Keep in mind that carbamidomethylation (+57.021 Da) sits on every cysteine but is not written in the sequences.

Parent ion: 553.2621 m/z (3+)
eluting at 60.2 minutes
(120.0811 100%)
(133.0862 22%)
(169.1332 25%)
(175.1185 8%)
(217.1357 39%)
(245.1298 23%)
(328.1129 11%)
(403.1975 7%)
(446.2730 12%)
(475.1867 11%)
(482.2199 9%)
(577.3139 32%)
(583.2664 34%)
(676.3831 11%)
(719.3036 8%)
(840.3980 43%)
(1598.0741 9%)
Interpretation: IMDDPFVGSLTFCR [very high]
Mods: only the fixed ones; Elemental formula: C73H112N18O22S2; Mass error: +0.3 ppm; From protein: Elongation factor G (fusA, B8H414); Protein positions: 316-329; Neutral mass: 1656.764 Da
Peak labels: 175.1185: y1, 482.2199: y3, 583.2664: y4, 840.3980: y7, 245.1298: b2, 475.1867: b4, 719.3036: b6, 217.1357: a2, 328.1129: internal-DDP, 120.0811: Imm-F

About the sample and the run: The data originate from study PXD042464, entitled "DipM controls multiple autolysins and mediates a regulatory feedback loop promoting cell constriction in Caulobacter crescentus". Source species: Caulobacter vibrioides. Formaldehyde-crosslinked cells grown in M2G with xylose were lysed (French press, Triton X-100), anti-FLAG magnetic bead pull-down, on-bead trypsin digestion, C18 cleanup, LC-MS/MS on Q Exactive Plus. Recorded for this sample: strain: NA1000 derivative; material: cells; extract: anti-FLAG co-immunoprecipitation after formaldehyde crosslinking. Protein digestion was performed with trypsin. Recorded with HCD fragmentation (instrument: Q Exactive Plus).